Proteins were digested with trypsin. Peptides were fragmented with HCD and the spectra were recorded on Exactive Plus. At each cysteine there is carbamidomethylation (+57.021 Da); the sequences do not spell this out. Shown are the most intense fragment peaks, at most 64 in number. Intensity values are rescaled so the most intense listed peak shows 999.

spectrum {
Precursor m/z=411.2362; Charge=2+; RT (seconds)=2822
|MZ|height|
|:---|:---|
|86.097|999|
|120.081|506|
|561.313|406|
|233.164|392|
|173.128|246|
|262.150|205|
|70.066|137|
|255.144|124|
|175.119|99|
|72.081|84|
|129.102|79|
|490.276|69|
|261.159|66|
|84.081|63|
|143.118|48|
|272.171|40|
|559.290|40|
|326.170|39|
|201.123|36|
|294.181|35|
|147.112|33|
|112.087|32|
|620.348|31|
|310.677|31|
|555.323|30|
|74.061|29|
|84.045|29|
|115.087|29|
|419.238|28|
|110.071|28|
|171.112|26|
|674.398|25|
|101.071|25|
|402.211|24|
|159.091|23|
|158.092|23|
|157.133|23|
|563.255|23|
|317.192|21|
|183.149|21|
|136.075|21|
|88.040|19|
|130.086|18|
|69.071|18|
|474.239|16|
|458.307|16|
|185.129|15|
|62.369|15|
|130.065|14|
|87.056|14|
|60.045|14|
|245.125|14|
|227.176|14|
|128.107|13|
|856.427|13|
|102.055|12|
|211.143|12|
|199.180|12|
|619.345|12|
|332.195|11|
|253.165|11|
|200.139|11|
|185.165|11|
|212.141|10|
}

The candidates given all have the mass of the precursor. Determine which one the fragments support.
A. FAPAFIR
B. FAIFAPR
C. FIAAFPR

Select C (FIAAFPR).

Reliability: 99%
Assigned peaks:
  86.097 L/I immonium
  120.081 F immonium
  561.313 y5
  233.164 a2
  70.066 P immonium
  255.144 y2-17
  175.119 y1
  490.276 y4
  261.159 b2
  272.171 y2
  112.087 R-17 immonium
  419.238 y3
  674.398 y6
  402.211 y3-17
  158.092 y1-17
  157.133 internal IA-28
  185.129 internal IA
  332.195 b3